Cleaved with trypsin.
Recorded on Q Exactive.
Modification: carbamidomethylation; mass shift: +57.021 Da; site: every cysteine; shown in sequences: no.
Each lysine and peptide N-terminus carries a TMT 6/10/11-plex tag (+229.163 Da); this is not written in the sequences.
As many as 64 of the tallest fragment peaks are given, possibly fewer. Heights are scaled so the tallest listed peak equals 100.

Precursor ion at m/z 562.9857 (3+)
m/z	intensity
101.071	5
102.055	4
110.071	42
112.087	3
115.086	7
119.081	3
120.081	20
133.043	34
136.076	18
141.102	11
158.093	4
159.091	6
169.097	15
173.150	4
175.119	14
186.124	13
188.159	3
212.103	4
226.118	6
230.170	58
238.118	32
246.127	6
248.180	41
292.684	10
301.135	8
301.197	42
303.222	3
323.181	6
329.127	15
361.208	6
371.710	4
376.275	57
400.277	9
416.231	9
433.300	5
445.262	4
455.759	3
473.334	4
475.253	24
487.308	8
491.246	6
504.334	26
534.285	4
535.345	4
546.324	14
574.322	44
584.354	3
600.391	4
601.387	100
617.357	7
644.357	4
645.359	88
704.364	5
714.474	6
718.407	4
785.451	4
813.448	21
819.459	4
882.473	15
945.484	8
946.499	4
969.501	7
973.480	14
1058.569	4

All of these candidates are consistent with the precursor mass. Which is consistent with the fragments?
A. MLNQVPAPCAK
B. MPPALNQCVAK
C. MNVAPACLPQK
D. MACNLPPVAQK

The answer is C. Matched fragment ions of the b and y series: 2 for A, 2 for B, 11 for C and 3 for D.

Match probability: 99%
Peak identities:
376.275: y1
504.334: y2
601.387: y3
301.197: y3(2+)
714.474: y4
361.208: b1
475.253: b2
574.322: b3
645.359: b4
813.448: b6
973.480: b7
487.308: y2-NH3
584.354: y3-NH3
292.684: y3-NH3(2+)
546.324: a3
785.451: a6
945.484: a7
141.102: internal AP-CO
169.097: internal AP
226.118: internal PQ
329.127: internal PAC
101.071: immonium Q
133.043: immonium C(cam)
230.170: whole tag